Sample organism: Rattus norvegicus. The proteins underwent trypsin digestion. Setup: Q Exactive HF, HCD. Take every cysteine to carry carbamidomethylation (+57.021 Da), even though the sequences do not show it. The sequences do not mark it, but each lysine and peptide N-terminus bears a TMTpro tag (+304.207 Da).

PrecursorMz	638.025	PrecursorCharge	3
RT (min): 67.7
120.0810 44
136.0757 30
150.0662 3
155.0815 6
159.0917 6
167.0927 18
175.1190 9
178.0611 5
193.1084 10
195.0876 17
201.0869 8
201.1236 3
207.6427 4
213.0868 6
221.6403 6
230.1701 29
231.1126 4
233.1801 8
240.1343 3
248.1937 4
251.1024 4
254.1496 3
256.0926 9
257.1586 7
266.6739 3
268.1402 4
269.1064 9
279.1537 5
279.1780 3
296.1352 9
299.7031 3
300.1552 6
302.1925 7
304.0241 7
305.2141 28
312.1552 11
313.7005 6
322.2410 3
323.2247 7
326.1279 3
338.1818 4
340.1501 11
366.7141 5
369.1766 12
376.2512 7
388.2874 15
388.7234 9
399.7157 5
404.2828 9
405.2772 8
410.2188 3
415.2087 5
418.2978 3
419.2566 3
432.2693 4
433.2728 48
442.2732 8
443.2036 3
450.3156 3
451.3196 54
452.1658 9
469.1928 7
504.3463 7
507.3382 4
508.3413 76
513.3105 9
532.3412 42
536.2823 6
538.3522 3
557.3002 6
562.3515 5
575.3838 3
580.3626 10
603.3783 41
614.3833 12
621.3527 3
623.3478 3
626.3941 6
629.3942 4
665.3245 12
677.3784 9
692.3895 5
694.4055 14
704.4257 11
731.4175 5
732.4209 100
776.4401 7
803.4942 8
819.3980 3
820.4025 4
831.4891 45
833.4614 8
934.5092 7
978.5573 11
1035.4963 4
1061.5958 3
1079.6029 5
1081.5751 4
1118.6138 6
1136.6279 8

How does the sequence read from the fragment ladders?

Neutral mass 1911.053 Da (precursor m/z 638.025, 3+).

y series, read from the C-terminus, beginning at water plus a proton (19.018):
y1 451.3196: +432.3018 = K(+304.21)
y2 508.3413: +57.0217 = G
y4 776.4401: +268.0988 = a gap that may be H + M (this step gives no order)
y5 833.4614: +57.0213 = G
y6 934.5092: +101.0478 = T
y7 1081.5751: +147.0659 = F
From the last y ion to the intact peptide (MH+): 830.49 = a stretch that the mass alone does not identify

Take a proton (1.007) as the start and read the b series from the N-terminus:
b1 433.2728: +432.2655 = Q with the terminal +304.21
b2 532.3412: +99.0684 = V
b3 603.3783: +71.0371 = A
b4 732.4209: +129.0426 = E
b5 831.4891: +99.0682 = V
b6 978.5573: +147.0682 = F
b7 1079.6029: +101.0456 = T
b8 1136.6279: +57.0250 = G

That gives QVAEVFTG[gap 268.0988]GK; these steps do not settle the rest.

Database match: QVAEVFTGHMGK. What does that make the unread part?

The gap of 268.0988 is HM, calculated 268.099.
The whole peptide comes to 1911.053 Da, against 1911.053 measured.

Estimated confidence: confident
Interpreted peaks:
mz,ion
120.08,F immonium
167.09,internal GH-CO
195.09,internal GH
201.09,internal AE
269.11,internal HM
296.14,internal TGH
300.16,internal VAE
305.21,cleaved tag
326.13,internal GHM
388.72,y4++
405.28,a1
433.27,b1
443.20,internal FTGH
451.32,y1
504.35,a2
508.34,y2
532.34,b2
575.38,a3
603.38,b3
704.43,a4
732.42,b4
776.44,y4
803.49,a5
831.49,b5
833.46,y5
934.51,y6
978.56,b6
1061.60,b7-H2O
1079.60,b7
1081.58,y7
1118.61,b8-H2O
1136.63,b8